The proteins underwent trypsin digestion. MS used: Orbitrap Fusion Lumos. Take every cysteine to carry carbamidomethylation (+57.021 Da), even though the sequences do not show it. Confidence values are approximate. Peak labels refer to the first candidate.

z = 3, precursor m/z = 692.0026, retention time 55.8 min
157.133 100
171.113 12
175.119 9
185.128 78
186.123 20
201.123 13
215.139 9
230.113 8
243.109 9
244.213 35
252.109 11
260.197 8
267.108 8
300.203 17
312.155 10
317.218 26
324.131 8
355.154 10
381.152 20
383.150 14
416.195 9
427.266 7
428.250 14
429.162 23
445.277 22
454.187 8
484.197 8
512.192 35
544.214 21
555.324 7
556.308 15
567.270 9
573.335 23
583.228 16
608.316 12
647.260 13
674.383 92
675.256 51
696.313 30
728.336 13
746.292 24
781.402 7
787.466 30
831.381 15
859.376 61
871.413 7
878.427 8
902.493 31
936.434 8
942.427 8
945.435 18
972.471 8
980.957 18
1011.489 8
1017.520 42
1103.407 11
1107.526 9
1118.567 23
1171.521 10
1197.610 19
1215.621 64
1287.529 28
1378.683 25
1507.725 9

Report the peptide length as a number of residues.
Residues: 19.

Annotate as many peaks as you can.
260.197 y2+ +LK
317.218 y3+ +G
445.277 y4+ +Q
573.335 y5+ +Q
674.383 y6+ +T
787.466 y7+ +L
902.493 y8+ +D
1017.520 y9+ +D
1118.567 y10+ +T
1215.621 y11+ +P
608.316 y11++
1378.683 y12+ +Y
1507.725 y13+ +E
945.435 y17++
980.957 y18++ +A
185.128 b2+ +LA
567.270 b6+
696.313 b7+ +E
859.376 b8+ +Y
1287.529 b12+
427.266 y4-H2O+
428.250 y4-NH3+
556.308 y5-NH3+
1197.610 y11-H2O+
936.434 y17-H2O++
157.133 a2+
831.381 a8+
171.113 GL internal
215.139 LT internal
230.113 TQ internal
252.109 GGH internal
267.108 HE internal
324.131 GHE internal
381.152 GGHE internal
383.150 MGGH internal
429.162 PTDD internal

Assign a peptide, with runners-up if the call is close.
LAMGGHEYPTDDLTQQGLK (firm)

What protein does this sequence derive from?
PPi-type phosphoenolpyruvate carboxykinase 2 (PEPCK2, C4M1E4), residues 26 to 44 (not unique: other genes encoding it, 1).

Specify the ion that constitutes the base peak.
m/z 157.133 is due to a2+, that is, the first 2 residues (LA), charge 1+, minus CO.

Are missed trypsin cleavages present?
No missed cleavages.

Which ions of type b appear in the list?
b2, b6, b7, b8 and b12.